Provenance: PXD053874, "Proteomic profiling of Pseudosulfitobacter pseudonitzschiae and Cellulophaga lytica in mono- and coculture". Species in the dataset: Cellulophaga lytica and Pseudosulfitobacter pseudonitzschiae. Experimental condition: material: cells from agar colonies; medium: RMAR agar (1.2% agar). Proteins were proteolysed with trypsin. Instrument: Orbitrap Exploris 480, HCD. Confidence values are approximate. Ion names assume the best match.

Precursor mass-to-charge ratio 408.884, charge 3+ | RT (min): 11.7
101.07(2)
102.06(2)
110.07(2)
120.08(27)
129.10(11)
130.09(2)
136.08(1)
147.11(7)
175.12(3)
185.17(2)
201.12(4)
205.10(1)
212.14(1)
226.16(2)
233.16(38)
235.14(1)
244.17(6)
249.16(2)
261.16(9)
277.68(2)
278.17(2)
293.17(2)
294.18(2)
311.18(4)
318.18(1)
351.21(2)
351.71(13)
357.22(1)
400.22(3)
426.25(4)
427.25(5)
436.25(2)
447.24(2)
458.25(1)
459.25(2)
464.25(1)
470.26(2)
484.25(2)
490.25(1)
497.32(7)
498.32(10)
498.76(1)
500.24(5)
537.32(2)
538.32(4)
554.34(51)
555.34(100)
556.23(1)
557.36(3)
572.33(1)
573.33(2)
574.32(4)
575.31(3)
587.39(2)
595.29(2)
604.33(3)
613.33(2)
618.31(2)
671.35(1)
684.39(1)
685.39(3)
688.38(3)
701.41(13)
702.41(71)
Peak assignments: 101.07 = Q immonium; 102.06 = E immonium; 110.07 = H immonium; 129.10 = y1-H2O; 130.09 = y1-NH3; 147.11 = y1; 201.12 = a2; 357.22 = a3; 484.25 = y4; 490.25 = y8-NH3++; 498.76 = y8++; 500.24 = b4; 595.29 = y5-NH3; 613.33 = b5
Plausible peptides:
1) DIRDIQEAHK	0.90
Modifications: none | Calculated mass: 1223.6258 Da | Matched intensity: 10% | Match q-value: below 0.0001 | From protein: Uncharacterized protein (Celly_2575, F0RIP8) | Neutral mass: 1223.630 Da